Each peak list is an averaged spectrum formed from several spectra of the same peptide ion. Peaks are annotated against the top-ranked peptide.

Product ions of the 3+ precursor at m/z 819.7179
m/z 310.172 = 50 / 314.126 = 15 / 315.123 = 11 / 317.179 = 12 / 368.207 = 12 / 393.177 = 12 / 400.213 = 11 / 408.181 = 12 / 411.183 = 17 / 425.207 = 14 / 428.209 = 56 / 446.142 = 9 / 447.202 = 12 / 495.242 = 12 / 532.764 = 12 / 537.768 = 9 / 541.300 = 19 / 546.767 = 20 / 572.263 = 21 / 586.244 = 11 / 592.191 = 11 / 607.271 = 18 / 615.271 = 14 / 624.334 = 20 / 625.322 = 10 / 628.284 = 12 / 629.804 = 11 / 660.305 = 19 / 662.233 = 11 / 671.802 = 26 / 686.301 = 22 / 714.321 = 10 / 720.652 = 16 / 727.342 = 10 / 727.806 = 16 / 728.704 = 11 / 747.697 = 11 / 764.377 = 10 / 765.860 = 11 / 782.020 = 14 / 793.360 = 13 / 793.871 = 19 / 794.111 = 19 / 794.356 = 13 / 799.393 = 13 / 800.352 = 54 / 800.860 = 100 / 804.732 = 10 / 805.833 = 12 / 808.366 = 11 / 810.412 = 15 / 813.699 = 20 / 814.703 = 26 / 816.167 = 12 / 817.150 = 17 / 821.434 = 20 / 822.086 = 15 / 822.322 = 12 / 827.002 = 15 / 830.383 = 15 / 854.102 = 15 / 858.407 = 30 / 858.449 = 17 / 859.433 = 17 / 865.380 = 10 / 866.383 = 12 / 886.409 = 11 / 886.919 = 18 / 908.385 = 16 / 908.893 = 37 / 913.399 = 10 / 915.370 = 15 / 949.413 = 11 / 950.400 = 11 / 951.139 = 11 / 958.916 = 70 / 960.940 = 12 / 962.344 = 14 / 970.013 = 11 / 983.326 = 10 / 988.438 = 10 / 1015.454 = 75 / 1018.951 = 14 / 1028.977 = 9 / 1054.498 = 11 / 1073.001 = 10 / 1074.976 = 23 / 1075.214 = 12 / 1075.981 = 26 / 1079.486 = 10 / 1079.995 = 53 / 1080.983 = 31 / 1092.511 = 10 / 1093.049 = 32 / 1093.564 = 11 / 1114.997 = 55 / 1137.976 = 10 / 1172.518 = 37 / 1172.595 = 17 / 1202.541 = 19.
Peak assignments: 310.172 -> y2 | 314.126 -> SEP internal | 315.123 -> N(deam)AQ internal | 400.213 -> y6²⁺ | 408.181 -> y3-NH3 | 411.183 -> b4-NH3 | 425.207 -> y3 | 428.209 -> b4 | 537.768 -> b10-H2O²⁺ | 541.300 -> b5 | 546.767 -> b10²⁺ | 572.263 -> y4 | 624.334 -> b6-H2O | 625.322 -> b6-NH3 | 628.284 -> b11²⁺ | 671.802 -> b12²⁺ | 686.301 -> y5 | 727.342 -> b13-NH3²⁺ | 782.020 -> y20³⁺ | 799.393 -> y6 | 800.352 -> y13²⁺ | 800.860 -> y13²⁺ iso1 | 813.699 -> precursor-H2O³⁺ | 858.407 -> b8 | 886.409 -> b16²⁺ | 886.919 -> b16²⁺ iso1 | 908.385 -> y15²⁺ | 913.399 -> y7-NH3 | 950.400 -> y16-NH3²⁺ | 958.916 -> y16²⁺ | 1015.454 -> y17²⁺ | 1079.486 -> y18²⁺ | 1092.511 -> b10 | 1114.997 -> y19²⁺ | 1172.518 -> y20²⁺ | 1202.541 -> y10
Plausible peptides:
  IN(deam)AQLTSEPHYSQGMLNFDYK (prob. 0.98)
Mods: deamidation on N2
Matched intensity: 49%

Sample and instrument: Source organism: Zea mays. Fragmentation: CID.